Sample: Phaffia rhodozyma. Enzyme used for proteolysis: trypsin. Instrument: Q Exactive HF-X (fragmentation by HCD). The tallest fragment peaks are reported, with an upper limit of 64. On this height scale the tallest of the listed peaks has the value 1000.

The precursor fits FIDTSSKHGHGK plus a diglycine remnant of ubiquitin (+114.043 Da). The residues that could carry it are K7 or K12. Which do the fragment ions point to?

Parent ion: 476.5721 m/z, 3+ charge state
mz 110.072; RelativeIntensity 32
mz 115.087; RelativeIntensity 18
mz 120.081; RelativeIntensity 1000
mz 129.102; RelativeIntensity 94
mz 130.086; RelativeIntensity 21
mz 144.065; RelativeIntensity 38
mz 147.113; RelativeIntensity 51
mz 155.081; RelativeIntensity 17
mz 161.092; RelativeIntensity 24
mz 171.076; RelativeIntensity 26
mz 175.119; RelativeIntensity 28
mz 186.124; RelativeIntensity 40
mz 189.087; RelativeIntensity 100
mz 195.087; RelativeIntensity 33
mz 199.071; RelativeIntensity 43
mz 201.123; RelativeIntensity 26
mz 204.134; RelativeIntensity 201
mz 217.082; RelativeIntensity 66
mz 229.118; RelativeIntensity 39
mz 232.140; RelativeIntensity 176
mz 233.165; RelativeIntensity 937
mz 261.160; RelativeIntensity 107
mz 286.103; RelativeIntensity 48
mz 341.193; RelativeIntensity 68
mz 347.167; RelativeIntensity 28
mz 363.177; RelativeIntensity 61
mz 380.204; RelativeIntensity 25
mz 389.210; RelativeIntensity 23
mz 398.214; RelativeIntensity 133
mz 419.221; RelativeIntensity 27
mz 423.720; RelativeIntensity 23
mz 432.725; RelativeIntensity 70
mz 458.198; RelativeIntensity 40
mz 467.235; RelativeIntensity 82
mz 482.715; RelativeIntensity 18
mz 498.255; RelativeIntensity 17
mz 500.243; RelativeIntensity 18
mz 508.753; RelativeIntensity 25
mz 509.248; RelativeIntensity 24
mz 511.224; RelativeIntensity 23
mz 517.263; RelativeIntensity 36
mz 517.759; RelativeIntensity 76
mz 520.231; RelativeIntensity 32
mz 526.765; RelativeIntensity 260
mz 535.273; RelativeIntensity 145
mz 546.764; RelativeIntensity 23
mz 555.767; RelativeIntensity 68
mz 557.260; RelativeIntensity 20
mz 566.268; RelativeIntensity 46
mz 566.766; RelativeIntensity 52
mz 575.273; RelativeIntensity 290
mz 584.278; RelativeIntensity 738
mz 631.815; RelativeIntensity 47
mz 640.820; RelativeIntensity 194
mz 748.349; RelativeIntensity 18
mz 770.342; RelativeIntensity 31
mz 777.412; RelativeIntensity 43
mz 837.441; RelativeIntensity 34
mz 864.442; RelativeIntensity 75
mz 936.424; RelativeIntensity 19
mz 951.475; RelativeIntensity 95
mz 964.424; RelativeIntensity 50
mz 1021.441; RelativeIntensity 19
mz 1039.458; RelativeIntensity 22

Ion(s) y2 at 204.134, y4 at 398.214 and y5 at 535.273: match for K7, no match for K12. So it is K7: FIDTSSK[GG]HGHGK.

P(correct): 99%
What each peak is:
147.113: y1
204.134: y2
341.193: y3
398.214: y4
535.273: y5
777.412: y6
389.210: y6²⁺
864.442: y7
432.725: y7²⁺
951.475: y8
526.765: y9²⁺
584.278: y10²⁺
640.820: y11²⁺
261.160: b2
129.102: y1-H2O
130.086: y1-NH3
186.124: y2-H2O
380.204: y4-H2O
423.720: y7-H2O²⁺
467.235: y8-H2O²⁺
517.759: y9-H2O²⁺
575.273: y10-H2O²⁺
631.815: y11-H2O²⁺
233.165: a2
161.092: internal TS-CO
171.076: internal TS-H2O
189.087: internal TS
195.087: internal HG
199.071: internal DT-H2O
201.123: internal ID-CO
217.082: internal DT
229.118: internal ID
110.072: imm H
120.081: imm F